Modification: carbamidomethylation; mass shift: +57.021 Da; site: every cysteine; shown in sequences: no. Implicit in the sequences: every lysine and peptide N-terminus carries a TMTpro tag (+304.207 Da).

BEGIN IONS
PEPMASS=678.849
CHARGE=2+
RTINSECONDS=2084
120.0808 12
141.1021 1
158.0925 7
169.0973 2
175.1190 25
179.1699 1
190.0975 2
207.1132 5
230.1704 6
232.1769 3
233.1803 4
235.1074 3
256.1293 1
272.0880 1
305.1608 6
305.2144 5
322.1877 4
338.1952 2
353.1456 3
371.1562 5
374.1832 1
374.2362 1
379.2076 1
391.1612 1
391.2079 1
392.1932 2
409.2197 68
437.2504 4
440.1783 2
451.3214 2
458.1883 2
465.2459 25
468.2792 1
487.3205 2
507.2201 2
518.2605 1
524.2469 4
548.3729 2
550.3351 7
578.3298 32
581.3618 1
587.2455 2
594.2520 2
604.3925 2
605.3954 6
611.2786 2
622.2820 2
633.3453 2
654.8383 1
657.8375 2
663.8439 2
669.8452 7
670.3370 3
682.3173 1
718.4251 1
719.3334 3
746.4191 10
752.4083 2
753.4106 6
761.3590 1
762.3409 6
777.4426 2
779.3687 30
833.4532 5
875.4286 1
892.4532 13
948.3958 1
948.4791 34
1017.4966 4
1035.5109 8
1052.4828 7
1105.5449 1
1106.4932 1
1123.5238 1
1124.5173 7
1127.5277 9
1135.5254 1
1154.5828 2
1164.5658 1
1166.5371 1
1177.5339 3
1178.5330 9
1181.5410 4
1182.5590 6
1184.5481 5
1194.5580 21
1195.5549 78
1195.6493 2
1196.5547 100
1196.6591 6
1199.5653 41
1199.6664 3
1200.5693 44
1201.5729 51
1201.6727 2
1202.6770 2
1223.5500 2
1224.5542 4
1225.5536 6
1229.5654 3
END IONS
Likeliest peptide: CLPASDSFR [0.99]
Modifications: only the fixed ones; Cleavages seen: 8 of 8; From protein: WD repeat-containing protein 7 (Wdr7, Q920I9); Position in protein: 289-297; Organism: Mus musculus; Measured neutral mass: 1355.683 Da; Peptide ends: one end was not made by the enzyme; Order not fixed by the main ion series: none
Interpreted peaks: 120.0808 immonium F, 158.0925 y1-NH3, 175.1190 y1, 256.1293 internal PAS, 305.1608 y2-NH3, 305.2144 cleaved tag, 322.1877 y2, 371.1562 internal PASD, 391.2079 y3-H2O, 392.1932 y3-NH3, 409.2197 y3, 437.2504 a1, 458.1883 internal PASDS, 465.2459 b1, 507.2201 y4-NH3, 524.2469 y4, 550.3351 a2, 578.3298 b2, 594.2520 y5-NH3, 611.2786 y5, 669.8452 p-H2O^2, 670.3370 p-NH3^2, 682.3173 y6, 718.4251 a4, 746.4191 b4, 761.3590 y7-H2O, 762.3409 y7-NH3, 779.3687 y7, 833.4532 b5, 875.4286 y8-NH3, 892.4532 y8, 948.4791 b6, 1017.4966 b7-H2O, 1035.5109 b7, 1164.5658 b8-H2O

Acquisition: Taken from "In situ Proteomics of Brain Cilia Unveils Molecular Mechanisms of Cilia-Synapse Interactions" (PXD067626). Sample: Mus musculus. Sample conditions: extract: streptavidin-enriched biotinylated proteins; fraction: fraction 6. Cleavage enzyme: trypsin. Peptide fragmentation: HCD.